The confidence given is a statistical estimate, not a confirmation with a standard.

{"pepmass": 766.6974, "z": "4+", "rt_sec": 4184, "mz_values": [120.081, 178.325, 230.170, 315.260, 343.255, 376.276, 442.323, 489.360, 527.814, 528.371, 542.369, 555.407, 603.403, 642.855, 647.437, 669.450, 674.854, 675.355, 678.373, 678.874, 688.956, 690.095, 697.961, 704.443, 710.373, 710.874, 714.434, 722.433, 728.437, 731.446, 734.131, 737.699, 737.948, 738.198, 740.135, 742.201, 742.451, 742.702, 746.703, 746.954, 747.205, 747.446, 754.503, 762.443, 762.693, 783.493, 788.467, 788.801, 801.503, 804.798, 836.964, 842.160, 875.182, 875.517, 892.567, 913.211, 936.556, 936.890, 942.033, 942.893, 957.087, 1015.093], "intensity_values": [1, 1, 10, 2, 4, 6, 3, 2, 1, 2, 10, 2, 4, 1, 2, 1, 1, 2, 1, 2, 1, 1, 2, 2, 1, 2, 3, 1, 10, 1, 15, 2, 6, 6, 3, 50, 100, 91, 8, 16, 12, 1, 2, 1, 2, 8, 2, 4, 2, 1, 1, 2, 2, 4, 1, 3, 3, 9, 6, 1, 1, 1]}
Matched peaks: 376.28 is y1; 489.36 is y2; 603.40 is y3; 801.50 is y5; 343.26 is b1; 442.32 is b2; 555.41 is b3; 669.45 is b4; 542.37 is b6²⁺; 647.44 is b8²⁺; 737.95 is b9²⁺; 783.49 is y5-H2O; 527.81 is y7-H2O²⁺; 836.96 is y12-H3PO4²⁺; 942.03 is y14-H3PO4²⁺; 688.96 is b9-H3PO4²⁺; 315.26 is a1; 742.20 is precursor-H3PO4⁴⁺; 762.44 is precursor-NH3⁴⁺; 120.08 is immonium F; 230.17 is whole tag; 742.45 is precursor-H3PO4⁴⁺ 13C; 742.70 is precursor-H3PO4⁴⁺ 13C2; 762.69 is precursor-NH3⁴⁺ 13C
Call: [+229.1629]-LVINGK[+229.1629]PIT[+79.9663]IFQERDPTNIK[+229.1629] (moderate, 70%); [+229.1629]-LVINGK[+229.1629]PITIFQERDPT[+79.9663]NIK[+229.1629] (very low, 30%)
Positional isomers that this scan does not fully resolve.
Neutral mass: 3062.760 Da

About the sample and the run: The sample was taken from Mus musculus. Sample conditions: strain: C57BL/6J; material: quadriceps muscle; extract: TiO2 phosphopeptide enrichment (acetyl-lysine flow-through); sex: male; mixed groups: young, aged, aged + Corylin, pooled reference. Digested with trypsin. Note that the instrument was Orbitrap Fusion Lumos.